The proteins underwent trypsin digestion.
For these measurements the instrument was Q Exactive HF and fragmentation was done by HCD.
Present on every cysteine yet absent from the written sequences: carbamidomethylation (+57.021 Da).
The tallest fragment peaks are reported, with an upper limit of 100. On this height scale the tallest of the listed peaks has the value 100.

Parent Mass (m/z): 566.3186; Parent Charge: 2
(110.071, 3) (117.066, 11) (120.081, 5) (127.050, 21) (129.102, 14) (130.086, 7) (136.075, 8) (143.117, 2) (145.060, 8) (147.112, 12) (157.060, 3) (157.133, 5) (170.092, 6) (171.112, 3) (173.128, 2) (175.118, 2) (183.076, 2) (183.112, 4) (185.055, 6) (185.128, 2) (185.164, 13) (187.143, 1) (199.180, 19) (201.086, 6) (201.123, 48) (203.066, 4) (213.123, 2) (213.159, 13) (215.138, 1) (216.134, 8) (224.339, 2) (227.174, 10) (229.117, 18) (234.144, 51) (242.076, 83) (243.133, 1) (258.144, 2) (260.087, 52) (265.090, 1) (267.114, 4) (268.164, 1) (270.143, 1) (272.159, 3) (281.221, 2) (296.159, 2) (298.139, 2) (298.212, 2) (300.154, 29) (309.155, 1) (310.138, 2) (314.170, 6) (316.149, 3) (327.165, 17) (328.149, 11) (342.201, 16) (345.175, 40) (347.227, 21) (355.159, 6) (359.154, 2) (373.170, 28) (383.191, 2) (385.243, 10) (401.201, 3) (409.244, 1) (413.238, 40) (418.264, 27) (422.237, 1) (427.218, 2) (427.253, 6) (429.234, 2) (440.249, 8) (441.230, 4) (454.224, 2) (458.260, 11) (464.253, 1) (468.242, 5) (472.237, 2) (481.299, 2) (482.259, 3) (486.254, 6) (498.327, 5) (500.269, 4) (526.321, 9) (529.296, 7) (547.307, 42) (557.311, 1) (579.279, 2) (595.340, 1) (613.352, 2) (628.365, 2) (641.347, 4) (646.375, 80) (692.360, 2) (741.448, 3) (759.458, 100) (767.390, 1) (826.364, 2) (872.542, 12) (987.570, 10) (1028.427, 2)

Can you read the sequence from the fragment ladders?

The neutral mass of the precursor (m/z 566.3186, 2+) is 1130.623 Da.

In the y series, reading runs from the C-terminus and begins at water plus a proton (19.018):
y1 147.112: +128.094 = K
y2 234.144: +87.032 = S
y3 347.227: +113.083 = L/I
y4 418.264: +71.037 = A
y5 547.307: +129.043 = E
y6 646.375: +99.068 = V
y7 759.458: +113.083 = L/I
y8 872.542: +113.084 = L/I
y9 987.570: +115.028 = D
Last y -> MH+ (whole peptide): 144.06 = a gap that may be G + S (this step gives no order)

b-ion series, N-terminus onward, starting at 1.007 (a proton):
b2 145.060: +144.053 = a gap that may be G + S (this step gives no order)
b3 260.087: +115.027 = D
b4 373.170: +113.083 = L/I
b5 486.254: +113.084 = L/I

That gives {144.053}DLLVEALSK; these steps do not settle the rest. I and L are not distinguished.

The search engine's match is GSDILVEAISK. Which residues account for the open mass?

GS weighs 144.053, for the gap of 144.053.
Its calculated mass is 1130.618 Da, and the precursor gives 1130.623.

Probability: 99%
Peak identities: [(117.066, "a2+"), (127.050, "b2-H2O+"), (129.102, "y1-H2O+"), (130.086, "y1-NH3+"), (145.060, "b2+"), (147.112, "y1+"), (157.133, "int AI-CO"), (173.128, "int IS-CO"), (183.076, "int EA-H2O"), (183.112, "int IS-H2O"), (185.055, "int SD-H2O"), (185.128, "int AI"), (185.164, "int LV-CO"), (199.180, "int IL-CO"), (201.086, "int EA"), (201.123, "int IS"), (203.066, "int SD"), (213.159, "int LV"), (216.134, "y2-H2O+"), (227.174, "int IL"), (229.117, "int DI"), (234.144, "y2+"), (242.076, "b3-H2O+"), (260.087, "b3+"), (272.159, "int AIS"), (296.159, "int EAI-H2O"), (298.139, "int SDI-H2O"), (300.154, "int VEA"), (314.170, "int EAI"), (316.149, "int SDI"), (342.201, "int DIL"), (345.175, "a4+"), (347.227, "y3+"), (355.159, "b4-H2O+"), (373.170, "b4+"), (401.201, "int EAIS"), (413.238, "int LVEA"), (418.264, "y4+"), (429.234, "int SDIL"), (458.260, "a5+"), (468.242, "b5-H2O+"), (486.254, "b5+"), (529.296, "y5-H2O+"), (547.307, "y5+"), (557.311, "parent-H2O++"), (628.365, "y6-H2O+"), (646.375, "y6+"), (741.448, "y7-H2O+"), (759.458, "y7+"), (767.390, "b8-H2O+"), (872.542, "y8+"), (987.570, "y9+")]